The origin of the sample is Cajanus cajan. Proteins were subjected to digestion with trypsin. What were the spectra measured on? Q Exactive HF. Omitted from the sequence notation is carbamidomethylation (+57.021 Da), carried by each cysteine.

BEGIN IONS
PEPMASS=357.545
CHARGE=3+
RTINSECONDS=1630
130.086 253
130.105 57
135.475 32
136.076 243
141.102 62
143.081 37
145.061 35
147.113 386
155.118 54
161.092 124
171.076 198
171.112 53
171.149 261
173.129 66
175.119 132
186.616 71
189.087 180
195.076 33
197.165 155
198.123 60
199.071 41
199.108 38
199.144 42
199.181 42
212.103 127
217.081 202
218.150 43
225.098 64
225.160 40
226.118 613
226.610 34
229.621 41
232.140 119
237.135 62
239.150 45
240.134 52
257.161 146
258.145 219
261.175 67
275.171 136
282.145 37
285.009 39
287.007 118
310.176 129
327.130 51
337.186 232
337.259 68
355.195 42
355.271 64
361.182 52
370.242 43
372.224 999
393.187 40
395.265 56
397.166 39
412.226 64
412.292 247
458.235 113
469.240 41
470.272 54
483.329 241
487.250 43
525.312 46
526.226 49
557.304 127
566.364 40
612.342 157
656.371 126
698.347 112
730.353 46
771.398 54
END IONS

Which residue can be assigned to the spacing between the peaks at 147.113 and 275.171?
They sit 128.058 apart, and that matches glutamine (Q) (residue mass 128.059).

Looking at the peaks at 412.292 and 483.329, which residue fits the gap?
The two peaks differ by 71.037; this matches alanine (A), residue mass 71.037.

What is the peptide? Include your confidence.
#1 KLIGATDPQK [almost certain, 99%]

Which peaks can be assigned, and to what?
147.11	y1
275.17	y2
372.22	y3
186.62	y3(2+)
487.25	y4
355.27	b3
412.29	b4
483.33	b5
130.09	y1-NH3
257.16	y2-H2O
258.15	y2-NH3
355.20	y3-NH3
469.24	y4-H2O
698.35	y7-H2O
225.16	b2-NH3
337.26	b3-H2O
395.27	b4-NH3
566.36	b6-H2O

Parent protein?
Nucleoside diphosphate kinase (KK1_014117, A0A151SVA4), residues 173 to 182.

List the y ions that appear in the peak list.
y1, y2, y3 and y4.

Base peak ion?
That peak, m/z 372.224, is y3: the last 3 residues (PQK), charge 1+.